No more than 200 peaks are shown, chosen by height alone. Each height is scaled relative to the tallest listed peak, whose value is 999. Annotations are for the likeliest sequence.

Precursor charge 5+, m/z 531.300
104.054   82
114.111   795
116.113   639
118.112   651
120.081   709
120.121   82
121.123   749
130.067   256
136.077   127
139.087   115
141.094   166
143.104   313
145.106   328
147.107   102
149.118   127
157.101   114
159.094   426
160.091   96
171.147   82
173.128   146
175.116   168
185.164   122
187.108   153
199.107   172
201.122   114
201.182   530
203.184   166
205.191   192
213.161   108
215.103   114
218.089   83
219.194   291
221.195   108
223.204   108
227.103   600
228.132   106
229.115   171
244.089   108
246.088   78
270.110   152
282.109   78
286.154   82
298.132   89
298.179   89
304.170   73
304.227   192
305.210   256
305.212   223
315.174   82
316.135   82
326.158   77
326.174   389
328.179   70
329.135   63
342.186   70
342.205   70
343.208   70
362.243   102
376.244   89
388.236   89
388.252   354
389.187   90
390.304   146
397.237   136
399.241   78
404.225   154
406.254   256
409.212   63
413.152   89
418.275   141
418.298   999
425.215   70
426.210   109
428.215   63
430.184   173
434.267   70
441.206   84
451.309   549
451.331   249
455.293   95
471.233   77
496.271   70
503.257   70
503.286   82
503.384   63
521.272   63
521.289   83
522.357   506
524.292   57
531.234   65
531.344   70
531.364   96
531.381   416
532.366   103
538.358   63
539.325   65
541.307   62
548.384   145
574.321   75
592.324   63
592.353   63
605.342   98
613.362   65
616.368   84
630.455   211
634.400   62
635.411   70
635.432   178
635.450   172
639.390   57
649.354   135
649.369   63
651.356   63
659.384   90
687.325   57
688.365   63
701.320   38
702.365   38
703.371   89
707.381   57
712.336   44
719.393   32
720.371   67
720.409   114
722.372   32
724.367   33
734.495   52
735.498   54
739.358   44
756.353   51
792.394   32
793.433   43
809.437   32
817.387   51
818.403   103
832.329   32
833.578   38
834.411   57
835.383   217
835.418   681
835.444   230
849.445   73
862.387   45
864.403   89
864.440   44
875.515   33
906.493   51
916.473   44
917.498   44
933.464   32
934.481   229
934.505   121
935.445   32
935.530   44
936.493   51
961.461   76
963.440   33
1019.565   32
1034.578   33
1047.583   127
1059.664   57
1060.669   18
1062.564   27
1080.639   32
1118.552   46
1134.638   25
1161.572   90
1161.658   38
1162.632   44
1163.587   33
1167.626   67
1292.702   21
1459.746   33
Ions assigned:
451.31	y1 +K[+304.2054]
522.36	y2 +A
635.43	y3 +L
734.50	y4 +V
833.58	y5 +V
1059.66	y7 +PE
406.25	b1 +[+304.2054]-T
592.32	b2 +W
649.35	b3 +G
720.41	b4 +A
835.42	b5 +D
934.51	b6 +V
1047.58	b7 +I
574.32	b2-H2O
916.47	b6-H2O
906.49	a6
104.05	M immonium
159.09	W immonium
305.21	tag ion
114.11	tag reporter
116.11	tag reporter
118.11	tag reporter
120.12	tag reporter
121.12	tag reporter
1060.67	y7+i
Best candidate: [+304.2054]-TWGADVINMTTVPEVVLAK[+304.2054]
Assignment confidence: 99%
Mods: an iTRAQ 8-plex tag on the N-terminus and an iTRAQ 8-plex tag on K19
Elemental formula: C106[13C]14H198N28[15N]2O34S
Calculated monoisotopic mass: 2651.4818 Da
Explained intensity: 28%
Bonds covered: 13 of 18
Source protein: S-methyl-5'-thioadenosine phosphorylase (MTAP, A0ABI7Y5T0)
Species: Felis catus
Precursor neutral mass: 2651.464 Da
Order not shown by the fragments: N8-V12, P13-E14

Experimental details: Biological source: Felis catus. The sample: time: 7 days post-infection. Digest: trypsin. Spectrometer: TripleTOF 5600.